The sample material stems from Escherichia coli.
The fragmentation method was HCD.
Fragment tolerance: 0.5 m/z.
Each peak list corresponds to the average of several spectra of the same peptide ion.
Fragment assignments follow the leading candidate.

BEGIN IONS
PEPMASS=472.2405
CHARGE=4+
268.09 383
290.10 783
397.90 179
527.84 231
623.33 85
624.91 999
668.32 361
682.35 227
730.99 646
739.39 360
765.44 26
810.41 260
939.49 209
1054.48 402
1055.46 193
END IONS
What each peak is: 290.10 y2, 668.32 y5, 739.39 y6, 810.41 y7, 939.49 y8, 1054.48 y9, 527.84 y9^2+, 397.90 y10^3+, 624.91 y11^2+, 730.99 y13^2+, 682.35 b13-18^2+, 1055.46 y9 M+1
Ranked matches:
1. EKPAVLGHDEAAYSKN[Deamidated]R	almost certain
Modifications: deamidation on N16 | Calculated monoisotopic mass: 1884.9330 Da | Intensity explained: 91% | Bond coverage: 9 of 16 | Protein match: Peptidoglycan-associated lipoprotein (pal, P0A912) | Protein positions: 151-167 | Protein's organism: Escherichia coli | Order taken from the database: E1-A4, V5-L6, Y13-K15, N16-R17